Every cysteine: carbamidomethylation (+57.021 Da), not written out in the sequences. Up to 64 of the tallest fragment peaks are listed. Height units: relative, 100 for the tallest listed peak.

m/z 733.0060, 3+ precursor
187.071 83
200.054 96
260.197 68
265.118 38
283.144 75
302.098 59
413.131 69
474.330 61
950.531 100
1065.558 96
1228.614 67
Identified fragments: [(260.197, "y2 +LK"), (474.330, "y4 +TI"), (950.531, "y9"), (1065.558, "y10 +D"), (1228.614, "y11 +Y"), (302.098, "b3 +EDG"), (413.131, "b4-H2O"), (187.071, "internal-GE")]
Hits:
* EDGEYFVEYDGGNTFTILK (90%)
Modified residues: none | Calculated mass: 2195.9899 Da | Explained intensity: 74% | Precursor neutral mass: 2195.996 Da | Peptide ends: one end was not made by the enzyme

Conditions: This sample is of Rattus norvegicus origin. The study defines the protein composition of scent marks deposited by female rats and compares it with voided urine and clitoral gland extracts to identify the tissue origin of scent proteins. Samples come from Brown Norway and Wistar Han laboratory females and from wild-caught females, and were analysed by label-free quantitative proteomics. Conditions of this sample: method: nanoLC-MS/MS, data-dependent acquisition, label-free. Digestion protease: trypsin.